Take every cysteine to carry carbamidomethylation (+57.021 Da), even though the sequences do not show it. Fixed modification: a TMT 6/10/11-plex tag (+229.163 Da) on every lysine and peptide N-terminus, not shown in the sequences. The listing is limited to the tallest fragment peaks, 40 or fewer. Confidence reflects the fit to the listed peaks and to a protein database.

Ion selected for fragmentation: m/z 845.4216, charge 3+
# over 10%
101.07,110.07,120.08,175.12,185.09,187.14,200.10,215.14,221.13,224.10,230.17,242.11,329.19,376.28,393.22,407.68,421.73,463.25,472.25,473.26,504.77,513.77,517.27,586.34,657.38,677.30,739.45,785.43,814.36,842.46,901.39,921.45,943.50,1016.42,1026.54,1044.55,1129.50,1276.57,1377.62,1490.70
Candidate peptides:
* GADIAQGTTLTFLDSHCEVNR (prob. 99%)
PTMs: only the fixed ones
Formula: C104[13C]4H173N30[15N]O37S
Calculated mass: 2533.2434 Da
Error: -0.2 ppm
Bonds covered: 16 of 20
Measured neutral mass: 2533.243 Da
Residues whose order the peaks leave open: G1-D3, E18-N20
Annotated peaks:
175.12  y1
517.27  y4
677.30  y5
814.36  y6
407.68  y6(2+)
901.39  y7
1016.42  y8
1129.50  y9
1276.57  y10
1377.62  y11
1490.70  y12
473.26  b3
586.34  b4
657.38  b5
785.43  b6
842.46  b7
943.50  b8
1044.55  b9
1026.54  b9-18
187.14  int TL-28
200.10  int AQ
215.14  int TL
101.07  Q immonium
110.07  H immonium
120.08  F immonium
230.17  whole tag

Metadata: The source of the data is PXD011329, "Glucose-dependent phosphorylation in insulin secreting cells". Species: Rattus norvegicus. The protein sample was treated with trypsin for digestion. Spectra were acquired on LTQ Orbitrap Elite.